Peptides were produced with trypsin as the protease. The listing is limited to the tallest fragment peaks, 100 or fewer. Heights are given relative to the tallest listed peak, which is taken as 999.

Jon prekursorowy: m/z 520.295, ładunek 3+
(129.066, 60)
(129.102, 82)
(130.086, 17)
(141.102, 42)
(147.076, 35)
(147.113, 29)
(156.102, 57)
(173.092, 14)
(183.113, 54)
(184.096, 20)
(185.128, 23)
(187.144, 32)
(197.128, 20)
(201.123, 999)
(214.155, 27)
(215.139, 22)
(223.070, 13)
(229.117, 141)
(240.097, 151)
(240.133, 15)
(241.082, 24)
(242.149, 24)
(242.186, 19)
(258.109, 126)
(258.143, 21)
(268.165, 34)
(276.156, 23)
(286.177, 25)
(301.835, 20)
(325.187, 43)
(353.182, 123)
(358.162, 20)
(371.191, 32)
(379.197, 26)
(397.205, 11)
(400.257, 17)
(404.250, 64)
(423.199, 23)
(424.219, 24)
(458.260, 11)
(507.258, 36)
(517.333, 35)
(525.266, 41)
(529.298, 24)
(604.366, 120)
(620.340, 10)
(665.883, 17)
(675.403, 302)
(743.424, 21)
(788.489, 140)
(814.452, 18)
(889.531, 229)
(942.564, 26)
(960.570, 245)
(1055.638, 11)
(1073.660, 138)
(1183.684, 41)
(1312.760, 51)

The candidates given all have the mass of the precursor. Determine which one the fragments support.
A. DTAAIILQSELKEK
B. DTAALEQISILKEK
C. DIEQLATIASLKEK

Best fit: C

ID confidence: 99%
Marked peaks:
a2	201.123
y6	675.403
y9	960.570
y8	889.531
int. EQ-H2O	240.097
b2	229.117
y7	788.489
y10	1073.660
int. EQ	258.109
int. IEQ-H2O	353.182
y5	604.366
y1-H2O	129.102
y3	404.250
y12-H2O	1312.760
y4	517.333
int. LAT-H2O	268.165
int. IEQ	371.191
int. TI-CO	187.144
y1	147.113
int. QL-CO	214.155
y9-H2O	942.564
int. LAT	286.177
int. QL	242.149
int. LA	185.128
y2	276.156
int. TI	215.139
y2-H2O	258.143
int. TI-H2O	197.128
b3	358.162
int. LK	242.186
y12^2	665.883
int. ASLK	400.257
y1-NH3	130.086
int. AT	173.092
y10-H2O	1055.638
int. SLKE	458.260